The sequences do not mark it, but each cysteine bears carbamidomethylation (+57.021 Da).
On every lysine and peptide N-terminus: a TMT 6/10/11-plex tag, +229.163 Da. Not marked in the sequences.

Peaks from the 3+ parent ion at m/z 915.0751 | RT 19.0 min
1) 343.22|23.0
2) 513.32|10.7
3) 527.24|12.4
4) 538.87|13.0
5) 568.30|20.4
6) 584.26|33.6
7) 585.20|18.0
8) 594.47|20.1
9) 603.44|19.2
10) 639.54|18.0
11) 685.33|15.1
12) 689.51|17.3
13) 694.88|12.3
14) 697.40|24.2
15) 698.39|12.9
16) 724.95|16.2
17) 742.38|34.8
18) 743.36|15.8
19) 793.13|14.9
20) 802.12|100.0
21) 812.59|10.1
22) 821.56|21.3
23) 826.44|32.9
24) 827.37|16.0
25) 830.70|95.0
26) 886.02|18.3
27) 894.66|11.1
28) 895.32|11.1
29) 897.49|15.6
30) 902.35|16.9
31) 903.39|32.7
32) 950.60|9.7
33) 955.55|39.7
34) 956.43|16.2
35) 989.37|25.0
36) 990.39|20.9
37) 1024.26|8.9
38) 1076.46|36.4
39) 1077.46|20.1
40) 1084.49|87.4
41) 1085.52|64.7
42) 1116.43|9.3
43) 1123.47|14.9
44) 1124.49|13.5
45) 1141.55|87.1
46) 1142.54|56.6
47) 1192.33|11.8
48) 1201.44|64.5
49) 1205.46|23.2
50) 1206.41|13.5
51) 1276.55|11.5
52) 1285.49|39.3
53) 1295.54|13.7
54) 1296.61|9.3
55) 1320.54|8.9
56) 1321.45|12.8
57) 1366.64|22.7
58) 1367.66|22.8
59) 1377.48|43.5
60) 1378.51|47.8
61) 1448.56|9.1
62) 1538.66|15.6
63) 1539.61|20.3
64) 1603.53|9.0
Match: LPQEEEEGPGAGDESSCGTGGGTHR
Posterior probability: 99%
Calculated monoisotopic mass: 2742.1990 Da; Error: +1.6 ppm; Explained intensity: 79%; Bonds covered: 19 of 24; Observed mass: 2742.203 Da
Peaks accounted for: b_1 at 343.22, y_5 at 527.24, y_11^2 at 538.87, b_3 at 568.30, y_6 at 584.26, y_12^2 at 603.44, y_7 at 685.33, y_14^2 at 689.51, b_4 at 697.40, b_4+i at 698.39, y_15^2 at 724.95, y_8 at 742.38, y_8+i at 743.36, y_17^2 at 802.12, b_5 at 826.44, b_5+i at 827.37, y_18^2 at 830.70, y_19-H2O^2 at 886.02, y_19^2 at 895.32, y_9 at 902.35, b_6 at 955.55, b_6+i at 956.43, y_10 at 989.37, y_21^2 at 1024.26, y_11 at 1076.46, y_11+i at 1077.46, b_7 at 1084.49, b_7+i at 1085.52, b_8-H2O at 1123.47, b_8 at 1141.55, b_8+i at 1142.54, y_24^2 at 1201.44, y_12 at 1205.46, y_12+i at 1206.41, b_24^2 at 1285.49, b_10 at 1295.54, b_10+i at 1296.61, y_13 at 1320.54, b_11 at 1366.64, b_11+i at 1367.66, y_14 at 1377.48, y_15 at 1448.56, b_13 at 1538.66

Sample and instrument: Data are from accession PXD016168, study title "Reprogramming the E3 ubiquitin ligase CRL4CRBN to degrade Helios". In terms of species, the sample is from Homo sapiens. Recorded for this sample: run type: fraction series; strain: Jurkat; material: cells; health: T-cell acute lymphoblastic leukemia cell line; time: 4 hours; tmt channels: vehicle (DMSO) x3, ALV1 1 µM, ALV2 1 µM; fraction: 1. The peptides come from proteins digested with trypsin. Mass spectrometer: Orbitrap Fusion Lumos. Fragmentation method: CID. Expect fragment mass errors of up to 0.5 m/z.